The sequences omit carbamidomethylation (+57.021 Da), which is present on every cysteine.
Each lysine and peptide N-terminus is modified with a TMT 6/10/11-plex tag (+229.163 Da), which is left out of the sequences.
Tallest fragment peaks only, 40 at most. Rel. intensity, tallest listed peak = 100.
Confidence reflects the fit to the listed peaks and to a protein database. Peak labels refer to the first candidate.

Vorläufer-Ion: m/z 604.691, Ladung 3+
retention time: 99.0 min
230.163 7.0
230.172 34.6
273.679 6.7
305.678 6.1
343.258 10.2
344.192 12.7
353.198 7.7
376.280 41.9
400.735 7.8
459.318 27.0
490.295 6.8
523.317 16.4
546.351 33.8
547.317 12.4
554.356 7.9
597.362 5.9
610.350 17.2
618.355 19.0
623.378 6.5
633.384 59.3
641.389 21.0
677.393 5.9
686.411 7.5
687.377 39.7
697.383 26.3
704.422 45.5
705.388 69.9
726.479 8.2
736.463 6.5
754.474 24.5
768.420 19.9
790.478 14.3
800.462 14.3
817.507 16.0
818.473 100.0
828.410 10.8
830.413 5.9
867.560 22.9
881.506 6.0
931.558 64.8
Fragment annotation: 376.280: y1; 523.317: y2; 610.350: y3; 305.678: y3++; 697.383: y4; 768.420: y5; 881.506: y6; 633.384: y10++; 343.258: b1; 490.295: b2; 547.317: b3; 618.355: b4; 705.388: b5; 818.473: b6; 931.558: b7; 459.318: y2-CH4SO; 546.351: y3-CH4SO; 273.679: y3-CH4SO++; 704.422: y5-CH4SO; 817.507: y6-CH4SO; 554.356: b4-CH4SO; 641.389: b5-CH4SO; 687.377: b5-H2O; 754.474: b6-CH4SO; 800.462: b6-H2O; 867.560: b7-CH4SO; 677.393: a5; 790.478: a6; 230.172: intact tag
Peptide matches:
1. LM[Oxidation]GASLLLASSM[Oxidation]K, 0.99
Molecular formula: C73[13C]8H144N16[15N]2O23S2
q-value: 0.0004
Protein's organism: Desulfitobacterium hafniense
Neutral mass: 1811.051 Da
Stretches of unproven order: none

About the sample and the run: This one is from Desulfitobacterium hafniense DCB-2. Experimental condition: strain: DCB-2; material: cells; extract: OFF-Gel peptide fraction; fraction: 12. The enzyme used for digestion was trypsin. Fragmentation by HCD; spectra measured on Orbitrap Fusion Lumos.